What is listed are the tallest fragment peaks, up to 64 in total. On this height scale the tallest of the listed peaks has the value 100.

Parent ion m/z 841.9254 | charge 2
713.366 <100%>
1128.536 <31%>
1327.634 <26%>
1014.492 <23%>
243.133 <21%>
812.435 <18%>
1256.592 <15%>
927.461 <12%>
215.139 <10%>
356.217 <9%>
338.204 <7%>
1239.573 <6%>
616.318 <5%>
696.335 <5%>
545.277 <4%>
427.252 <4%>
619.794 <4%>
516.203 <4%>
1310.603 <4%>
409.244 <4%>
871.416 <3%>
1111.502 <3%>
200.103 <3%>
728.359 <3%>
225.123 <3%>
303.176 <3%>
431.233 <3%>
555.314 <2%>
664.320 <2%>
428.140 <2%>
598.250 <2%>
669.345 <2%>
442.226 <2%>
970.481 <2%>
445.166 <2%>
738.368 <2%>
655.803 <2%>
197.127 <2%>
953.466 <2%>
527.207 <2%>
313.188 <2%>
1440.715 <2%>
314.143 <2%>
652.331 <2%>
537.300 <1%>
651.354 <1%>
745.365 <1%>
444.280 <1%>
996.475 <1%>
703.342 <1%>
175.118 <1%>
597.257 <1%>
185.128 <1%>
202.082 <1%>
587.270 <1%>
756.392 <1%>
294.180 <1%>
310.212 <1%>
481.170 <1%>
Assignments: 713.366 (y(6)), 1128.536 (y(10)), 1327.634 (y(12)), 1014.492 (y(9)), 243.133 (b(2)), 812.435 (y(7)), 1256.592 (y(11)), 927.461 (y(8)), 215.139 (a(2)), 356.217 (b(3)), 338.204 (b(3)-H2O), 1239.573 (y(11)-NH3), 616.318 (y(5)), 696.335 (y(6)-NH3), 545.277 (y(4)), 427.252 (b(4)), 619.794 (y(11)-H2O^2+), 1310.603 (y(12)-NH3), 409.244 (b(4)-H2O), 871.416 (b(8)), 1111.502 (y(10)-NH3), 200.103 (AQ internal), 225.123 (b(2)-H2O), 303.176 (y(2)), 431.233 (y(3)), 555.314 (b(5)), 664.320 (y(12)^2+), 970.481 (b(9)), 445.166 (QNSD internal), 655.803 (y(12)-NH3^2+), 197.127 (VP internal), 313.188 (IAQ internal), 1440.715 (y(13)), 314.143 (AQN internal), 652.331 (b(6)-NH3), 537.300 (b(5)-H2O), 996.475 (y(9)-H2O), 175.118 (y(1)), 185.128 (IA internal), 202.082 (NS internal), 756.392 (b(7))
Interpretation: ELIAQNSDVPANQQR
Reliability: 99%
Calculated mass: 1681.8384 Da; Explained intensity: 92%; Cleavages seen: 13 of 14; Neutral mass: 1681.836 Da

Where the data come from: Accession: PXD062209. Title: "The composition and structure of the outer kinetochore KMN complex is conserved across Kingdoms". Sample source (organism): Arabidopsis thaliana. Sample details: material: cell suspension culture; extract: GSrhino affinity purification, on-bead digest. The proteins had been digested by trypsin. Recorded on Q Exactive.